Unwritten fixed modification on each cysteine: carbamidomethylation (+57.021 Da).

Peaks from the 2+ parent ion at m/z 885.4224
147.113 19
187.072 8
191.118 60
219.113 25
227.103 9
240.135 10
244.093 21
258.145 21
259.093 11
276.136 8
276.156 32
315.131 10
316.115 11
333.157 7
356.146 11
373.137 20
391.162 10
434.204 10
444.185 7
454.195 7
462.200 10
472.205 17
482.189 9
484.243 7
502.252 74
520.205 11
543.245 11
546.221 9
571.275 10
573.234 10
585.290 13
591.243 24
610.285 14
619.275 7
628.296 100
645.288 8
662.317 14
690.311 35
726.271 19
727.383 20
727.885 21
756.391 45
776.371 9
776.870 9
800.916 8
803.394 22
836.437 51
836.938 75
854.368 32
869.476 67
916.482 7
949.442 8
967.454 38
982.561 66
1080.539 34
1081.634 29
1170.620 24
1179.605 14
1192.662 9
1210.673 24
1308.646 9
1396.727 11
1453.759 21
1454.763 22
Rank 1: AFGGEEVILKGS[+79.9663]PEEK (prob. 99%)
Modified residues: phosphorylation on S12; Elemental formula: C75H121N18O29P; Monoisotopic mass: 1768.8284 Da; Error: +1.0 ppm; Matched intensity: 90%; Stretches of unproven order: A1-F2, G11-S12, P13-E14
What each peak is:
147.113 19 y(1)
187.072 8 GE internal
191.118 60 a(2)
219.113 25 b(2)
227.103 9 PE internal
240.135 10 n/a
244.093 21 GGE internal
258.145 21 y(2)-H2O
259.093 11 EE internal
276.136 8 b(3)
276.156 32 y(2)
315.131 10 n/a
316.115 11 GEE internal
333.157 7 b(4)
356.146 11 PEE internal
373.137 20 GGEE internal
391.162 10 FGGE internal
434.204 10 a(5)
444.185 7 b(5)-H2O
454.195 7 n/a
462.200 10 b(5)
472.205 17 n/a
482.189 9 n/a
484.243 7 y(4)-H2O
502.252 74 y(4)
520.205 11 n/a
543.245 11 n/a
546.221 9 n/a
571.275 10 y(5)-H3PO4
573.234 10 b(6)-H2O
585.290 13 n/a
591.243 24 b(6)
610.285 14 n/a
619.275 7 n/a
628.296 100 y(6)-H3PO4
645.288 8 n/a
662.317 14 a(7)
690.311 35 b(7)
726.271 19 y(6)
727.383 20 y(14)-H3PO4++
727.885 21 y(14)-H3PO4++ 13C
756.391 45 y(7)-H3PO4
776.371 9 y(14)++
776.870 9 y(14)++ 13C
800.916 8 y(15)-H3PO4++
803.394 22 b(8)
836.437 51 p-H3PO4++
836.938 75 p-H3PO4++ 13C
854.368 32 y(7)
869.476 67 y(8)-H3PO4
916.482 7 b(9)
949.442 8 y(8)-H2O
967.454 38 y(8)
982.561 66 y(9)-H3PO4
1080.539 34 y(9)
1081.634 29 y(10)-H3PO4
1170.620 24 b(12)-H3PO4
1179.605 14 y(10)
1192.662 9 n/a
1210.673 24 y(11)-H3PO4
1308.646 9 y(11)
1396.727 11 b(14)-H3PO4
1453.759 21 y(14)-H3PO4
1454.763 22 y(14)-H3PO4 13C

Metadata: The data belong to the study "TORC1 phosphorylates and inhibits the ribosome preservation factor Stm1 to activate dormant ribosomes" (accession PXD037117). Species in the dataset: Saccharomyces cerevisiae and Homo sapiens. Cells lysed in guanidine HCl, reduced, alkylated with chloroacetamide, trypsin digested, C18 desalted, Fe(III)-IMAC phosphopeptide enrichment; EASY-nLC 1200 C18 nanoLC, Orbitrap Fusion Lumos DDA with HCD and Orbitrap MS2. Conditions of this sample: extract: phosphopeptides (Fe(III)-IMAC enrichment). Data were collected on Orbitrap Fusion Lumos.